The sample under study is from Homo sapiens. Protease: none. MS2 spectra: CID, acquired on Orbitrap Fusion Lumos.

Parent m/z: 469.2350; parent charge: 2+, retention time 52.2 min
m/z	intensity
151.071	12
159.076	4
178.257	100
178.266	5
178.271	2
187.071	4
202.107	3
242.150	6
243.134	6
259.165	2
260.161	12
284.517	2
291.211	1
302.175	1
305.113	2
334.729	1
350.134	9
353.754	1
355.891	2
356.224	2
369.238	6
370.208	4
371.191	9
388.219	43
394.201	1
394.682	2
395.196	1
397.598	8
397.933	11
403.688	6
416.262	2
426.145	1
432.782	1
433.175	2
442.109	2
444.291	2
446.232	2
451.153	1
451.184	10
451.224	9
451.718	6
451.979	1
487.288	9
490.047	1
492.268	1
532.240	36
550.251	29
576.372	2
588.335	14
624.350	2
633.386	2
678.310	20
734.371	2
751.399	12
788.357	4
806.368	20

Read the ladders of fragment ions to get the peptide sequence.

The 2+ precursor ion, m/z 469.2350, has neutral mass 936.455 Da.

From the C-terminus, the y series, with water plus one proton (19.018) as its origin:
y2 260.161: +241.143 = possibly L/I + Q
y3 388.219: +128.058 = Q
y4 487.288: +99.069 = V
y5 588.335: +101.047 = T
y6 751.399: +163.064 = Y
From the final y ion to the full peptide (MH+): 186.06 = possibly W, or A + D, or E + G

The b ladder begins at 1.007 (a proton) and is read from the N-terminus:
b 187.071: +186.064 = possibly W, or A + D, or E + G
b 350.134: +163.063 = Y
b 451.184: +101.050 = T
b 550.251: +99.067 = V
b 678.310: +128.059 = Q
b 806.368: +128.058 = Q
Difference between MH+ less water and the last b ion: 113.08 = L/I

So far the sequence reads <186.064>YTVQQL, with masses in place of the unread parts. L stands for leucine or isoleucine, which have the same mass.

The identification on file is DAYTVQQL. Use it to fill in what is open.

The gap of 186.064 is DA, calculated 186.064.
The whole peptide comes to 936.455 Da, against 936.455 measured.

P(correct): 99%
Peaks accounted for: 388.219 y3, 532.240 b5-H2O, 550.251 b5, 806.368 b7, 678.310 b6, 588.335 y5, 260.161 y2, 751.399 y6, 451.184 b4, 371.191 y3-NH3, 350.134 b3, 487.288 y4, 243.134 y2-NH3, 242.150 y2-H2O, 370.208 y3-H2O, 159.076 a2, 187.071 b2, 788.357 b7-H2O, 734.371 y6-NH3, 433.175 b4-H2O